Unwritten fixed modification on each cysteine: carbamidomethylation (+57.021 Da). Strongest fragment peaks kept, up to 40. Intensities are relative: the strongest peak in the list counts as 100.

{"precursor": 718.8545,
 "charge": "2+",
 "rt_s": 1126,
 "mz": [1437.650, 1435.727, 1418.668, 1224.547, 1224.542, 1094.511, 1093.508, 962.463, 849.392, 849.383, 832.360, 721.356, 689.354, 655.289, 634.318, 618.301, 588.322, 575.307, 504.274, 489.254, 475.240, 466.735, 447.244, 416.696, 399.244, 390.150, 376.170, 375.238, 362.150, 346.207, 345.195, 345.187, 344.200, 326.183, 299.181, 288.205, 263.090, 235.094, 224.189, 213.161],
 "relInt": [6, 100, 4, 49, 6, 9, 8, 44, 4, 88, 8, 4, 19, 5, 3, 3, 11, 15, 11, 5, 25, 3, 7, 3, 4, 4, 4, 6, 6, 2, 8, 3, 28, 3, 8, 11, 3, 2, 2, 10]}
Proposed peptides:
#1 LVMMICNAESIR (prob. 99%)
Elemental formula: C59H105N17O18S3
Mass error: -2.9 ppm
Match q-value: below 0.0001
Source protein: Aspartate--tRNA(Asp/Asn) ligase (aspS, B2UKU7)
Position in protein: 546-557
Protein's organism: Akkermansia muciniphila
Marked peaks:
213.161: b2
235.094: internal MM-CO
263.090: internal MM
288.205: y2
326.183: b3-H2O
344.200: b3
345.187: y6++
375.238: y3
376.170: internal MMI
447.244: a4
475.240: b4
504.274: y4
575.307: y5
588.322: b5
689.354: y6
832.360: y7-NH3
849.392: y7
962.463: y8
1093.508: y9
1094.511: y9 13C
1224.547: y10

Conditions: The biological source of the sample is Akkermansia muciniphila ATCC BAA-835. The sample: strain: ATCC BAA-835; treatment: monoculture; medium: BHI base medium; material: cell pellet; time: 24 h. Digested with trypsin. Data acquired on timsTOF Pro.